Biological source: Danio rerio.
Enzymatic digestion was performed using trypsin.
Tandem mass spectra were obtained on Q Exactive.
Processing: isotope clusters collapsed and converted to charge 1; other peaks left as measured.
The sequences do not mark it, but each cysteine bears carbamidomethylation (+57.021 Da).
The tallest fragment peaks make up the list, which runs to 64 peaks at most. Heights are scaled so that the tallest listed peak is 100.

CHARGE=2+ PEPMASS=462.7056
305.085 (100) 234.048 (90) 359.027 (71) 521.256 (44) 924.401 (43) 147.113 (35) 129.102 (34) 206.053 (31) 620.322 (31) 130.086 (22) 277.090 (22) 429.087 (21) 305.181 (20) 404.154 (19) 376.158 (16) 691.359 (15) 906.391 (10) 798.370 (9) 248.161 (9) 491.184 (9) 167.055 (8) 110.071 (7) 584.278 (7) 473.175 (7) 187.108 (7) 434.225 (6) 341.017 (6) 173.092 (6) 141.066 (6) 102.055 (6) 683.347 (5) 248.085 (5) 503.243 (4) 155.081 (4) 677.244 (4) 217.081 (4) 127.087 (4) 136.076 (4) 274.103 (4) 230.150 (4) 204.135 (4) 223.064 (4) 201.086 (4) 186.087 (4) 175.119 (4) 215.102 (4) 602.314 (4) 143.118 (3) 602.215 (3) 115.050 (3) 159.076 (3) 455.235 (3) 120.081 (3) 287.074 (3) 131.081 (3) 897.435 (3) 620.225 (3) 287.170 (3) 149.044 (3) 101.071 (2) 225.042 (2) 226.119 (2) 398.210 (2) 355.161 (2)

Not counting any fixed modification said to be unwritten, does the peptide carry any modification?
Yes, this peptide has oxidation on M1.

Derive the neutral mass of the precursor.
Taking the proton mass 1.00728 off the m/z and then multiplying by 2 gives 923.397 Da.

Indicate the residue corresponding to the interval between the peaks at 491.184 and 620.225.
The peaks are 129.041 apart, matching glutamate (E) with residue mass 129.043.

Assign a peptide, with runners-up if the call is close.
1. M[Oxidation]EDVEGTK, highly likely, 90%

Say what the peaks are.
{"y1": 147.113, "y2": 248.161, "y3": 305.181, "y4": 434.225, "b2": 277.090, "b4": 491.184, "b5": 620.225, "b6": 677.244, "y1-H2O": 129.102, "y1-NH3": 130.086, "y2-H2O": 230.150, "y3-H2O": 287.170, "b4-H2O": 473.175, "b5-H2O": 602.215, "prec": 924.401, "imm E": 102.055}